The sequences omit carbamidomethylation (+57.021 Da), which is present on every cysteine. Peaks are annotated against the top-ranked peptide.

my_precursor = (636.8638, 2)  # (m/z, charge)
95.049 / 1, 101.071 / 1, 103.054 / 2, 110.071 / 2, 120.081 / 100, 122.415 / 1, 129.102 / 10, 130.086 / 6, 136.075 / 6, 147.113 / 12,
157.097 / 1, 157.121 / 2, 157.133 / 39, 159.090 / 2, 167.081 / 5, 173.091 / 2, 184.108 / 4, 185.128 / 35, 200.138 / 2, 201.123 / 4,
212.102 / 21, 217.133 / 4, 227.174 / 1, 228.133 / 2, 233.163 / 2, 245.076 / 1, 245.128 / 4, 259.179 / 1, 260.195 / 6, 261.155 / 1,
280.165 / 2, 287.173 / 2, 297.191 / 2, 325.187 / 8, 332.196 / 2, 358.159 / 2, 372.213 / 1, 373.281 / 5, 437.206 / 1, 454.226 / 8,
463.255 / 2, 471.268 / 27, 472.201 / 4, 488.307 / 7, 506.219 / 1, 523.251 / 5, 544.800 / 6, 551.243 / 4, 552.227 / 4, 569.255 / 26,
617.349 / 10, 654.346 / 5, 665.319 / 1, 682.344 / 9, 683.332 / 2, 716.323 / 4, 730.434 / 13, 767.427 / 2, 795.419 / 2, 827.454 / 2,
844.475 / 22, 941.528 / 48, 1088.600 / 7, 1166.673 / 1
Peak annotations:
147.113: y1 +K
260.195: y2 +L
373.281: y3 +I
488.307: y4 +D
617.349: y5 +E
730.434: y6 +I
844.475: y7 +N
941.528: y8 +P
471.268: y8^2
1088.600: y9 +F
544.800: y9^2
185.128: b2 +AL
332.196: b3 +F
129.102: y1-H2O
130.086: y1-NH3
827.454: y7-NH3
157.133: a2
184.108: PN-CO internal
200.138: NI-CO internal
212.102: PN internal
217.133: FP-CO internal
227.174: IL internal
228.133: NI internal
245.076: ED internal
245.128: FP internal
325.187: PNI internal
358.159: IED internal
454.226: PNIE internal
472.201: NIED internal
569.255: PNIED internal
682.344: PNIEDI internal
120.081: imm(F)
Sequence: ALFPNIEDILK (99%)
Modifications: none | Chemical formula: C60H97N13O17 | Calculated mass: 1271.7125 Da | Precursor error: +0.4 ppm | Intensity explained: 86% | Cleavages seen: 9 of 10 | Source protein: ARHGEF12 (MEDL_16250, A0A8S3R9B0) | Location: 908-918 | Species: Mytilus edulis | Stretches of unproven order: A1-L2

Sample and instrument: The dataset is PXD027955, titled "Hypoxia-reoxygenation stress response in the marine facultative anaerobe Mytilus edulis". This one is from Mytilus edulis. Sample conditions: material: digestive gland mitochondria; extract: phosphoprotein enrichment; treatment: hypoxia-reoxygenation (10 min anoxia, 15 min reoxygenation). enzyme=trypsin. Measurements were performed with Q Exactive as the instrument.